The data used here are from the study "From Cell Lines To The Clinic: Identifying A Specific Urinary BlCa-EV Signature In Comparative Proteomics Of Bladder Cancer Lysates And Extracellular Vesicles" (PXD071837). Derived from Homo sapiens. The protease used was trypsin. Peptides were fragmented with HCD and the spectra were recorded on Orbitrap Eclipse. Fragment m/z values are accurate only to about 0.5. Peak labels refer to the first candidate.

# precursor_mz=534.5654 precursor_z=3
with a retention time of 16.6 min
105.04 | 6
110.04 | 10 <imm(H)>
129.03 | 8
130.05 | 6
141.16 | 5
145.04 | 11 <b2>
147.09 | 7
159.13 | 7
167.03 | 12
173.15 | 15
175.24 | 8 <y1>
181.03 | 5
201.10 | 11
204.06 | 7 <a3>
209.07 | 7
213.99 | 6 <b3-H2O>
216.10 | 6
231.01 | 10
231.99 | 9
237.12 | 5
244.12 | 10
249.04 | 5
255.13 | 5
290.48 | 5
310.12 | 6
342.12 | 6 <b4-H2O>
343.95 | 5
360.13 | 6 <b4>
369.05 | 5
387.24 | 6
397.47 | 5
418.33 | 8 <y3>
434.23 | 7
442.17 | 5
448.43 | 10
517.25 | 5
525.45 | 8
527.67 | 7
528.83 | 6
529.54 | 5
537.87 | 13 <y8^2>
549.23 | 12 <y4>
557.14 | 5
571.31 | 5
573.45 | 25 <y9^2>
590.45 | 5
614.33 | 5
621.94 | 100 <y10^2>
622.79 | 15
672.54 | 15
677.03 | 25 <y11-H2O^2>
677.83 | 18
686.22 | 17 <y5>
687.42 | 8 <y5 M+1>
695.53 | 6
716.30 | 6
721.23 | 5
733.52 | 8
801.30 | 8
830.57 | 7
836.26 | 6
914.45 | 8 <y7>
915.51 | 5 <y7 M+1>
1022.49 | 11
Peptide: SGSQPAC[Carbamidomethyl]LDHMQDR (near certain, 99%)
Modified residues: carbamidomethylation on C7 | Molecular formula: C62H100N22O24S2 | Bond coverage: 9 of 13 | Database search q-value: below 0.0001 | From protein: Breast cancer anti-estrogen resistance protein 3 (BCAR3, O75815) | Residues: 315-328 | Observed mass: 1600.674 Da | Order not fixed by the main ion series: S1-G2, S3-Q4, L8-D9, Q12-D13